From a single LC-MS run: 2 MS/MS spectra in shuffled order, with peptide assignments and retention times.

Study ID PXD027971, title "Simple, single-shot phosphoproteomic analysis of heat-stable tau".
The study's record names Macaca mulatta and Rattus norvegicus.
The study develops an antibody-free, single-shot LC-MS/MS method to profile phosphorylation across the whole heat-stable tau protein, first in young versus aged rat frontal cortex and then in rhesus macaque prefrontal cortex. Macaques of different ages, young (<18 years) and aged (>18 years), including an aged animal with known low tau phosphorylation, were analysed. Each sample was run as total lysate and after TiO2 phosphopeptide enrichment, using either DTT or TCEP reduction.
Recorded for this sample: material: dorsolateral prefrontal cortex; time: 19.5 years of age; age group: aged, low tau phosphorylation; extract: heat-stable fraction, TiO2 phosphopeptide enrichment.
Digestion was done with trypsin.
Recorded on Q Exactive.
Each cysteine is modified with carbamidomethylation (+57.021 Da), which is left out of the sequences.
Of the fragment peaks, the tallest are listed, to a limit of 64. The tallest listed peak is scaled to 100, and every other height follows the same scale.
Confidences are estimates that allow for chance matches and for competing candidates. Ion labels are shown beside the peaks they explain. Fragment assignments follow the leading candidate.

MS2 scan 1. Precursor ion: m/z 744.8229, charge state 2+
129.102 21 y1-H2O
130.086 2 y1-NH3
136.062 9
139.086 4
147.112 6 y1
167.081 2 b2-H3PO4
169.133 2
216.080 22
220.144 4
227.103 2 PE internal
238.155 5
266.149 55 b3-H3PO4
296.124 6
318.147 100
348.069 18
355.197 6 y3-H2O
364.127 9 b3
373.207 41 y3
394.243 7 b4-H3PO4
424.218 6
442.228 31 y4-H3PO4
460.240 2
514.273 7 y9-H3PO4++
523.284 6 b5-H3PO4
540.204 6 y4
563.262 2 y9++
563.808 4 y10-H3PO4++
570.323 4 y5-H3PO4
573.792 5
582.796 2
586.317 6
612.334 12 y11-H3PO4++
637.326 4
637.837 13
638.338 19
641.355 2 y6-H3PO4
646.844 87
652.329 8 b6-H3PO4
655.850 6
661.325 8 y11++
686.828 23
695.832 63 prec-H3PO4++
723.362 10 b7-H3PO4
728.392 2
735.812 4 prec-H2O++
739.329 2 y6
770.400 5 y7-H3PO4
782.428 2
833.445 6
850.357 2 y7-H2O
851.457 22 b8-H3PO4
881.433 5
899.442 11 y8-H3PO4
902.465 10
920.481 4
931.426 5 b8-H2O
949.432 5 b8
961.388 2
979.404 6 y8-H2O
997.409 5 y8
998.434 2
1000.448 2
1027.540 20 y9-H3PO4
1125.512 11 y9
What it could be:
#1 S(+79.97)PVKEEAKS(+79.97)PEK (0.99)
Retention time: 25.0 min

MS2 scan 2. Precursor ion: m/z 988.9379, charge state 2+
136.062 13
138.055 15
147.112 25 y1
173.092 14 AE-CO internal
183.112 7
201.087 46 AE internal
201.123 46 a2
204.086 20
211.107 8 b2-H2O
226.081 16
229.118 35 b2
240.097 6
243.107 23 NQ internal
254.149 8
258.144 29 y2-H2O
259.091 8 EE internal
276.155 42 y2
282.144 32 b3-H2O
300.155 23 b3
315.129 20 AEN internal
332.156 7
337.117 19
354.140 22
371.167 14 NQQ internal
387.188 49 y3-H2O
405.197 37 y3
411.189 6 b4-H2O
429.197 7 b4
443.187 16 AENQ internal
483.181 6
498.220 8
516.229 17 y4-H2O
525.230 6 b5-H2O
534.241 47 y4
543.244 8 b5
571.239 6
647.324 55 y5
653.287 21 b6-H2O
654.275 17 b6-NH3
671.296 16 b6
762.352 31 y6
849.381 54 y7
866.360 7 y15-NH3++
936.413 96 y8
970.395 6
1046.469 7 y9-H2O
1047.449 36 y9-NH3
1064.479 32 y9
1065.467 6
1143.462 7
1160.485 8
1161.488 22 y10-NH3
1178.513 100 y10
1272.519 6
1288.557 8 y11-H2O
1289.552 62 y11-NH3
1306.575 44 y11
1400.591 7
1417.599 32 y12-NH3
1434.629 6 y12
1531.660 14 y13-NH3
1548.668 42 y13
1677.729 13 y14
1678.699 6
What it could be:
#1 EVAENQQNQSSDLEEEK (0.99)
Retention time: 43.2 min